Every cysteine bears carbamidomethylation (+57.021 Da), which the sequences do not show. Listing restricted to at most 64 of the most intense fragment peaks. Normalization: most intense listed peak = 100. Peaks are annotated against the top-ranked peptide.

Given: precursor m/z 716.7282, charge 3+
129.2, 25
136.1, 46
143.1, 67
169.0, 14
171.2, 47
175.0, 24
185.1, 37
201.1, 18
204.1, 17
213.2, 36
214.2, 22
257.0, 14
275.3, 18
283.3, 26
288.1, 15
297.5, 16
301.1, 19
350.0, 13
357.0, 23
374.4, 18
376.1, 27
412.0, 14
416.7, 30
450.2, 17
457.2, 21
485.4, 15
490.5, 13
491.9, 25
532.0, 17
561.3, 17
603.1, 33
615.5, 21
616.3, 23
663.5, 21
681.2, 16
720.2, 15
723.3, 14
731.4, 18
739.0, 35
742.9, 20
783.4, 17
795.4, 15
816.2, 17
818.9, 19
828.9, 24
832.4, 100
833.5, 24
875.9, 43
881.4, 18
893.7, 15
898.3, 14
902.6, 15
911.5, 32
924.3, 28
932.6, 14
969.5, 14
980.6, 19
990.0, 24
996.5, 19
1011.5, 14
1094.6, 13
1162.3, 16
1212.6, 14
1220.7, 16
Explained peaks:
204.1 → y2 +GK
275.3 → y3 +A
376.1 → y4 +T
832.4 → y8
416.7 → y8++
969.5 → y9 +H
485.4 → y9++
932.6 → y17++
990.0 → y19++ +GG
171.2 → b2 +VA
143.1 → a2
136.1 → immonium Y
833.5 → y8 isotope
What it could be:
1) VAGGPDTLLLLEHPPVYTAGK [probable]
Formula: C99H158N24O29; Mass error: +0.1 ppm; Explained intensity: 30%; Bond coverage: 7 of 20; From protein: Octanoyltransferase (lipB, A0R074); Protein positions: 36-56

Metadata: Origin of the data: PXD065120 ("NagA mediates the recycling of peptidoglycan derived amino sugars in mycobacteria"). Origin (species): Mycolicibacterium smegmatis. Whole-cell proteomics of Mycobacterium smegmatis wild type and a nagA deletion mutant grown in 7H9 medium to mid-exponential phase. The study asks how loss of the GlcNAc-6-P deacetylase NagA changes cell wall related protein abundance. Enzyme: trypsin. The measurements were made on Orbitrap Fusion. MS2 resolution: low (0.5 m/z tolerance).